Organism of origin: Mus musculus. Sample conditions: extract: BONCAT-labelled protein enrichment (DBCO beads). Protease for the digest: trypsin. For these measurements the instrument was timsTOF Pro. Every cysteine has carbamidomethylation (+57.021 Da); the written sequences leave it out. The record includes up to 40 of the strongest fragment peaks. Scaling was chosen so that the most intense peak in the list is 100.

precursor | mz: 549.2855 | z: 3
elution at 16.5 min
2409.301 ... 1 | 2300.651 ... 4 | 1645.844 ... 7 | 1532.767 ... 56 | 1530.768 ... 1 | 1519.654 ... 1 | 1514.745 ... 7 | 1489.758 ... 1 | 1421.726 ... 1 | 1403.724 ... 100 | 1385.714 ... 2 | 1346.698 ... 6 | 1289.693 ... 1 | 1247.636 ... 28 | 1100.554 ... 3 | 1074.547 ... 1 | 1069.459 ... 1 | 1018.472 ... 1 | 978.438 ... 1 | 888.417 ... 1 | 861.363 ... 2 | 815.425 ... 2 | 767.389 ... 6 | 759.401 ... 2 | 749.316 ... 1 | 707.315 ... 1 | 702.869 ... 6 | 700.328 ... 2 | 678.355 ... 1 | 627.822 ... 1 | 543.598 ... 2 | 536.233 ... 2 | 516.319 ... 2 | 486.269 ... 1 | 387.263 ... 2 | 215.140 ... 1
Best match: IEGVFERPSDEVIR
Chance of being right: 90%
Modified residues: none | Molecular formula: C72H116N20O24 | Theoretical neutral mass: 1644.8471 Da | Mass error: -7.6 ppm | Matched intensity: 82% | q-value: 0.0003 | Protein's organism: Mus musculus
Identified fragments: [(1403.724, "y12"), (1532.767, "y13"), (1247.636, "y10"), (1645.844, "p"), (1514.745, "y13-H2O"), (1346.698, "y11"), (1100.554, "y9"), (1385.714, "y12-H2O"), (516.319, "y4"), (815.425, "y7"), (486.269, "y8^2+"), (215.140, "a2")]